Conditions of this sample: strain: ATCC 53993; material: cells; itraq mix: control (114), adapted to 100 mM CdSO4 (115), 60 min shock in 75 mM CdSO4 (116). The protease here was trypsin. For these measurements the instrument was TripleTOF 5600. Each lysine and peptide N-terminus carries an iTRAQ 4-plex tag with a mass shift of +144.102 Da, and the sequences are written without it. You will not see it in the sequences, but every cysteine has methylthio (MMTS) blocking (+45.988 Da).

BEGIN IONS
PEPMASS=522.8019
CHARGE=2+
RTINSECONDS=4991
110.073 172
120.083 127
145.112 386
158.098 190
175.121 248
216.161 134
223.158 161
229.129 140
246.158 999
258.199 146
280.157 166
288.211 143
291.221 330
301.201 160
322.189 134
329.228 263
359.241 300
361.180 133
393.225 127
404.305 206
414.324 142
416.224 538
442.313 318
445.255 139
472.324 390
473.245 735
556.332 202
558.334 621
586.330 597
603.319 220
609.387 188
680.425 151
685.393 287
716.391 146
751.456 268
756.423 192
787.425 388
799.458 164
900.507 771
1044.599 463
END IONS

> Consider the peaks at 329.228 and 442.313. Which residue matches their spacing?
They sit 113.085 apart, and that matches leucine or isoleucine (L/I) (residue mass 113.084).

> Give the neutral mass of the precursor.
1043.589 Da, from (m/z − 1.00728) × 2.

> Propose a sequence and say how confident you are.
LALLEDAR, confident

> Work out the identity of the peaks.
y1 175.12; y2 246.16; y3 361.18; y5 603.32; y6 716.39; y7 787.43; b2 329.23; b3 442.31; b6 799.46; y2-NH3 229.13; a3 414.32